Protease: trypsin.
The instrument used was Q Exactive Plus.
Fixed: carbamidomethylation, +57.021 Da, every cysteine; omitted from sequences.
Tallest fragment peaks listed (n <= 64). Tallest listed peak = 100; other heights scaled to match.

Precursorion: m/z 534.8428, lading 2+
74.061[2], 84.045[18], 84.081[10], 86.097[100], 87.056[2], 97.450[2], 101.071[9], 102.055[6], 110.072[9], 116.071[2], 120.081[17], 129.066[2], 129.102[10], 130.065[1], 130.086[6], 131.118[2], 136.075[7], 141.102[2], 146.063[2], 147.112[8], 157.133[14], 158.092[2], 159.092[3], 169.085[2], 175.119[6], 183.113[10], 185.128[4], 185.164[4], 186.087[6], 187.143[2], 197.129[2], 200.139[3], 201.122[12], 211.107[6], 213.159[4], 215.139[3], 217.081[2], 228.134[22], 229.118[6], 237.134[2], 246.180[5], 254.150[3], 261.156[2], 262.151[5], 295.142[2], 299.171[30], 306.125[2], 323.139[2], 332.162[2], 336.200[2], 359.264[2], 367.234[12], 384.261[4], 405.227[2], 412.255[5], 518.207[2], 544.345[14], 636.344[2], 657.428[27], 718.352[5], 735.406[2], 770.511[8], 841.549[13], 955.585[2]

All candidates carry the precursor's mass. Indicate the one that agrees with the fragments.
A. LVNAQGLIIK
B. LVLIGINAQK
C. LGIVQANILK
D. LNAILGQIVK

D: LNAILGQIVK. Matched fragment ions of the b and y series: 3 for A, 3 for B, 2 for C and 11 for D.

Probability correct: 99%
Ion assignments: 84.045 imm. Q-NH3, 84.081 imm. K-NH3, 86.097 imm. L/I, 87.056 imm. N, 101.071 imm. Q, 129.102 y1-H2O, 130.086 y1-NH3, 147.112 y1, 157.133 internal AI-CO, 158.092 internal NA-CO, 185.128 internal AI, 185.164 internal IV-CO, 186.087 internal NA, 200.139 a2, 211.107 b2-NH3, 213.159 internal IV, 228.134 b2, 246.180 y2, 299.171 b3, 359.264 y3, 384.261 a4, 412.255 b4, 544.345 y5, 657.428 y6, 770.511 y7, 841.549 y8, 955.585 y9